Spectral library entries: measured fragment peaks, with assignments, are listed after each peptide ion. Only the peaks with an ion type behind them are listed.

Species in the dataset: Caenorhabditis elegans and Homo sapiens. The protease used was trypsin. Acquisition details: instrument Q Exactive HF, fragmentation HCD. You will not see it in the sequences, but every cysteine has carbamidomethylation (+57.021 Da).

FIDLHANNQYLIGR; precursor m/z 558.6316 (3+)
120.081 100 (immonium F)
136.076 42 (immonium Y)
233.165 42 (a2)
232.140 37 (y2)
458.309 31 (y4)
345.225 25 (y3)
175.119 23 (y1)
621.376 20 (y5)
1048.555 13 (y9)
593.311 13 (y10++)
How sure: near certain, 99%

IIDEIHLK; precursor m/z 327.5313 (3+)
86.097 100 (immonium L/I)
110.072 14 (immonium H)
251.150 12 (internal-IH)
754.411 8 (y6)
199.181 8 (a2)
397.255 8 (y3)
495.219 7 (internal-DEIH)
217.082 6 (internal-DE-CO)
147.113 5 (y1)
84.081 5 (immonium K-NH3)
129.102 4 (y1-H2O)
510.340 4 (y4)
201.124 4 (internal-ID-CO)
260.197 4 (y2)
245.076 4 (internal-DE)
223.155 4 (internal-IH-CO)
130.086 3 (y1-NH3)
380.194 3 (internal-EIH)
311.189 3 (y5-H2O++)
88.040 3 (immonium D)
229.117 3 (internal-ID)
639.380 3 (y5)
364.235 2 (internal-IHL)
362.181 2 (internal-EIH-H2O)
How sure: near certain, 99%